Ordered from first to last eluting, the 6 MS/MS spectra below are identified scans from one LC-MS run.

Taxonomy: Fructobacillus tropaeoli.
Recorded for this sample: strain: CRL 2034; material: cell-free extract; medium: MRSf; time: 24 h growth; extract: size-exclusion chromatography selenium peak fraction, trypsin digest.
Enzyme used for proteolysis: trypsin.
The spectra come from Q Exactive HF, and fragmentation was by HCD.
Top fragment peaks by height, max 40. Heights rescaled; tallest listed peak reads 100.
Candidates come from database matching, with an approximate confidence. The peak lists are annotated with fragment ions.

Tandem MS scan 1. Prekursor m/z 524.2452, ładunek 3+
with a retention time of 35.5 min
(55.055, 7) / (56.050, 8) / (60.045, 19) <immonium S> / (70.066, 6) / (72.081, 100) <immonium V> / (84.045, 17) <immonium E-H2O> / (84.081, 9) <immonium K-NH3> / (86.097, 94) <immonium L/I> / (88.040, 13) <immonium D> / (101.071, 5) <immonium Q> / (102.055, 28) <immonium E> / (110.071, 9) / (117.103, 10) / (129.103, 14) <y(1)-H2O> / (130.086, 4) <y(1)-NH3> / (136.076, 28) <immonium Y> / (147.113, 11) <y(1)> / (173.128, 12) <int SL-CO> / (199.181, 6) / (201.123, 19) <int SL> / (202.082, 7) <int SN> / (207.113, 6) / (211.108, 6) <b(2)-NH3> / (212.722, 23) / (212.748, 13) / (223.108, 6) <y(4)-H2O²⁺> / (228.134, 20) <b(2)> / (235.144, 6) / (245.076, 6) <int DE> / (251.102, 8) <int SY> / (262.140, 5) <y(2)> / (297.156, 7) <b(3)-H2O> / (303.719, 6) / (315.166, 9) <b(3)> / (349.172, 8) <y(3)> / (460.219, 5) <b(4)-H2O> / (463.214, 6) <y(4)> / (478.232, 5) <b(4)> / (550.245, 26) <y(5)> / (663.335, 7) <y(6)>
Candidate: VQSYVDESLSNSDK (99%)
Modified residues: none | Calculated monoisotopic mass: 1569.7158 Da | Precursor mass error: -1.3 ppm | Precursor neutral mass: 1569.714 Da

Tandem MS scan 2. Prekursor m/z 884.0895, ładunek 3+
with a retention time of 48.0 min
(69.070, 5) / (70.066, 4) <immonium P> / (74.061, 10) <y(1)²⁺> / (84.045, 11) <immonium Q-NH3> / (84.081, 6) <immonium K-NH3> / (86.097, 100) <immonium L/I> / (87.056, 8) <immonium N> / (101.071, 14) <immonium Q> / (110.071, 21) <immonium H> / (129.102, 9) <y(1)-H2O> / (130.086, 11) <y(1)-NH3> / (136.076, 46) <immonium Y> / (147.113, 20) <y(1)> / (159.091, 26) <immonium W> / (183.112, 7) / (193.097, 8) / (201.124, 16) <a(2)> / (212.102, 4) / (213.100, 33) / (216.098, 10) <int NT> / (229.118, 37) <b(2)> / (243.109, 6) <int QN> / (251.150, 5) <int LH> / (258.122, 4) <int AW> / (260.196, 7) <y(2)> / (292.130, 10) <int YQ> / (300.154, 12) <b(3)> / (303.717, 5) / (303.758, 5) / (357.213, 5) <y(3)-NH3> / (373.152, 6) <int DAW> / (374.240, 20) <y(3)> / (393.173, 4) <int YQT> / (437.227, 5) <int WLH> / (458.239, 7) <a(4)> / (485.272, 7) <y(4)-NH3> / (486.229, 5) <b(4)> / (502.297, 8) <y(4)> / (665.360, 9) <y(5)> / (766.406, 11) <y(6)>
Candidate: IDAWLHPGQDTSNTGYQTYQNLK (90%)
Modified residues: none | Calculated monoisotopic mass: 2649.2459 Da | Precursor mass error: +0.3 ppm | Precursor neutral mass: 2649.247 Da

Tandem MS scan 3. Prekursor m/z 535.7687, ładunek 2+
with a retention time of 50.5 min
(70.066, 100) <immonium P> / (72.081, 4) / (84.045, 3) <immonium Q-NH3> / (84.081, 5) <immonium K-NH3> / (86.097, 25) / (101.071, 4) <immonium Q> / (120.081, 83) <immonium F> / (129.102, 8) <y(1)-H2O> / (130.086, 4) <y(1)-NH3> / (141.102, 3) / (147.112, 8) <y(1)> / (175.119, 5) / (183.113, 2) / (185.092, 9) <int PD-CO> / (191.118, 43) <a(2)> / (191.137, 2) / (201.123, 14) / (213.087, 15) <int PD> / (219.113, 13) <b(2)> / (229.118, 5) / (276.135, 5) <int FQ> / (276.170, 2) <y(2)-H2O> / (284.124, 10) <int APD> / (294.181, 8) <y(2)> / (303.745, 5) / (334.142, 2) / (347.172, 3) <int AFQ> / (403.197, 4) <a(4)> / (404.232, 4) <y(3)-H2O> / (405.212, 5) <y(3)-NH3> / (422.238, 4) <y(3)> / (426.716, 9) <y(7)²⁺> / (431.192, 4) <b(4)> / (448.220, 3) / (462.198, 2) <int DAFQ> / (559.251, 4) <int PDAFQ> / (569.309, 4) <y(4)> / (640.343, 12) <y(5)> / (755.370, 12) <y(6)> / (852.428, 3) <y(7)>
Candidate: FAPDAFQFK (99%)
Modified residues: none | Calculated monoisotopic mass: 1069.5233 Da | Precursor mass error: -0.4 ppm | Precursor neutral mass: 1069.523 Da

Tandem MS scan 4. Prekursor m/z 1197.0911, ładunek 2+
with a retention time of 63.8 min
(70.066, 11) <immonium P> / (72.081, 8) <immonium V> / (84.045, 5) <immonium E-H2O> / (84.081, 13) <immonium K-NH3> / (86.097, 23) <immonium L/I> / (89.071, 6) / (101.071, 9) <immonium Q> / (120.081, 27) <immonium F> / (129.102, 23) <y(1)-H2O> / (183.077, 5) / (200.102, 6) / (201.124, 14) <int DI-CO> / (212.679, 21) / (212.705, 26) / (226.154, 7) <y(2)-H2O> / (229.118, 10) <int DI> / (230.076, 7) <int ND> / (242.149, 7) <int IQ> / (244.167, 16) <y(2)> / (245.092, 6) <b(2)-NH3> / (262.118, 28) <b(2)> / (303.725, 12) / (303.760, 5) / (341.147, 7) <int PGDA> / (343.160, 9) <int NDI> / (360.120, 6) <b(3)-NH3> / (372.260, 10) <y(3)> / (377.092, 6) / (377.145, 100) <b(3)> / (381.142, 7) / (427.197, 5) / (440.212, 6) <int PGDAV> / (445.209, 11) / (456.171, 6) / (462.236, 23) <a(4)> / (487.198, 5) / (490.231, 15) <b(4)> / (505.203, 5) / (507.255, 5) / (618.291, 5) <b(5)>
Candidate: FNDIQPGDAVEAYIMEEVKPK (90%)
Modified residues: none | Calculated monoisotopic mass: 2392.1621 Da | Precursor mass error: +2.3 ppm | Precursor neutral mass: 2392.168 Da

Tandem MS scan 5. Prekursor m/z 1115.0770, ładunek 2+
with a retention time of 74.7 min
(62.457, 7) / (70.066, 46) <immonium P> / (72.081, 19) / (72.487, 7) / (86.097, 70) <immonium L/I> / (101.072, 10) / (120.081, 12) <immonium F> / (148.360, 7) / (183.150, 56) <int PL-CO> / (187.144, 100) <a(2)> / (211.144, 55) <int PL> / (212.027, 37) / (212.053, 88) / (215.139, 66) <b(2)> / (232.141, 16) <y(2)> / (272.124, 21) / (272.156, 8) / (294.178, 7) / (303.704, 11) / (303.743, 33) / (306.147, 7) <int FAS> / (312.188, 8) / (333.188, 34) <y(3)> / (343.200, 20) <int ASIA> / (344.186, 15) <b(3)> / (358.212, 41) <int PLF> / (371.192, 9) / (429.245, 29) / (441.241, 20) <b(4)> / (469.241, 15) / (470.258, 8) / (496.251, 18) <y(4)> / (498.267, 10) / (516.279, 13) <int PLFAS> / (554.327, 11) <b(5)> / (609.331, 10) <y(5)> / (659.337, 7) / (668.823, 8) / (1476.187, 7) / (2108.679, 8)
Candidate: TIEPLFASIALEDGYLYTGR (90%)
Modified residues: none | Calculated monoisotopic mass: 2228.1365 Da | Precursor mass error: +1.3 ppm | Precursor neutral mass: 2228.139 Da

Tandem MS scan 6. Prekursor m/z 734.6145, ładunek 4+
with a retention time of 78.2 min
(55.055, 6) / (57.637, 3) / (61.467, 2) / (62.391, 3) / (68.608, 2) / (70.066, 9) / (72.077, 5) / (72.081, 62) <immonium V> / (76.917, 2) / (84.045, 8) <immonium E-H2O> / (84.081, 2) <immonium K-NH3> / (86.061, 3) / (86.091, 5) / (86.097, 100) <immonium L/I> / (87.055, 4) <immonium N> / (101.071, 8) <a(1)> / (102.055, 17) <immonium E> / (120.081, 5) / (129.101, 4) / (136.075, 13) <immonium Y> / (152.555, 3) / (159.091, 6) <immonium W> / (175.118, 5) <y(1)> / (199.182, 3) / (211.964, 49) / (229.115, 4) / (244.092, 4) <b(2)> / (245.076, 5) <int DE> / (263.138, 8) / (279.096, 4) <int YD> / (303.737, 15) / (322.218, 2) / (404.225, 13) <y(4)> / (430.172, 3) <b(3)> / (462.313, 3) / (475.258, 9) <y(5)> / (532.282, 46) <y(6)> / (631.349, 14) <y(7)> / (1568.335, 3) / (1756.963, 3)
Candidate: QDWVELAIENLSKEEYDELVGAGATR (90%)
Modified residues: none | Calculated monoisotopic mass: 2934.4247 Da | Precursor mass error: +1.4 ppm | Precursor neutral mass: 2934.429 Da